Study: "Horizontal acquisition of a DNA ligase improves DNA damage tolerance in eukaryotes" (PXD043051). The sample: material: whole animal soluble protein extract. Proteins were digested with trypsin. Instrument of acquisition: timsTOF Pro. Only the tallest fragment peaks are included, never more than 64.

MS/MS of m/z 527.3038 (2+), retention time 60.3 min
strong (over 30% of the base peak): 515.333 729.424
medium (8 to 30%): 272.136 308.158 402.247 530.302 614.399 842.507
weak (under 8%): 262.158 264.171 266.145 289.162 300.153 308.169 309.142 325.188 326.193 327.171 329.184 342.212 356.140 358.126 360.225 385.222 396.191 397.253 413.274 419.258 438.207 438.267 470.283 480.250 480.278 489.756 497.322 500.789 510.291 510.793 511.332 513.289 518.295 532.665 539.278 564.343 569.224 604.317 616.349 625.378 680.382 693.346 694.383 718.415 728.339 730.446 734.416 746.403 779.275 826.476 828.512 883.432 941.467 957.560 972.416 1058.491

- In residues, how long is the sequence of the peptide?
  9 amino acid residues.

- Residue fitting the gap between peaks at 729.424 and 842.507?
  A difference of 113.083 is observed; it matches leucine or isoleucine (L/I), residue mass 113.084.

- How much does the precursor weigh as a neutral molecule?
  1052.593 Da, which is the difference m/z − 1.00728 multiplied by 2.

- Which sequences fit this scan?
  NPIDVILNR
How sure: secure, 99%
Competing matches: none found

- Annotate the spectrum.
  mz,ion
272.14,y2-NH3+
289.16,y2+
308.16,b3-NH3+
325.19,b3+
385.22,y3-NH3+
402.25,y3+
470.28,y8++
497.32,y4-H2O+
515.33,y4+
518.30,parent-H2O++
539.28,b5+
614.40,y5+
729.42,y6+
842.51,y7+

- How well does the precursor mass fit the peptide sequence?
  Calc. m/z 527.3062, error -4.5 ppm.

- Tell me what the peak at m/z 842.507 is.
  m/z 842.507 represents y7+, namely the last 7 residues (IDVILNR), charge 1+.

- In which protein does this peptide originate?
  CCHC-type domain-containing protein (EDS130_LOCUS13959, A0A815QXK5, Adineta ricciae), residues 562 to 570 (not unique: other genes encoding it, 1).

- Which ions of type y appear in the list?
  y2, y3, y4, y5, y6, y7 and y8.